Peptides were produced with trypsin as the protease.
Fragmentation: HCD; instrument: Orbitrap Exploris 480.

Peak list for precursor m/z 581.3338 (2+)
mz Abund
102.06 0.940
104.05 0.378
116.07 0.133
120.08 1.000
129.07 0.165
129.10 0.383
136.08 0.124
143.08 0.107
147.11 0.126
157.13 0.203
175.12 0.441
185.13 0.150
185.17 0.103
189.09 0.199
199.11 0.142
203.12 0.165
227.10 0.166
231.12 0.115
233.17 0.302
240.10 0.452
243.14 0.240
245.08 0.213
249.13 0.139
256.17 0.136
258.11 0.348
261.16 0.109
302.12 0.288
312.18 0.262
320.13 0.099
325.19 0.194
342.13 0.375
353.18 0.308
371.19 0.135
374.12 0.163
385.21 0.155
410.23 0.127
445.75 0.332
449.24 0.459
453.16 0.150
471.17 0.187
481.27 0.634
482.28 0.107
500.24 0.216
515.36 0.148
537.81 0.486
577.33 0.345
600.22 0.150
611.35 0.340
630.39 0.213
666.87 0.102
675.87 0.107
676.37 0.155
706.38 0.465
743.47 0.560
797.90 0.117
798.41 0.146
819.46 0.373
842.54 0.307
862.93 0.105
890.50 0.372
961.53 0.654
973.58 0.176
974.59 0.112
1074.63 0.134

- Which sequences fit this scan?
  STMVIDGVLVK
Posterior probability: 99%

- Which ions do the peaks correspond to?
  104.05: imm. M, 129.10: y1-H2O, 147.11: y1, 189.09: b2, 302.12: b3-H2O, 320.13: b3, 515.36: y5, 537.81: y10^2, 630.39: y6, 743.47: y7, 842.54: y8, 973.58: y9, 1074.63: y10

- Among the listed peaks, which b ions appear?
  b2 and b3.

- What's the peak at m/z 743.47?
  The peak at m/z 743.47 is y7: the last 7 residues (IDGVLVK), charge 1+.

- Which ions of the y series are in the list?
  y1, y5, y6, y7, y8, y9 and y10.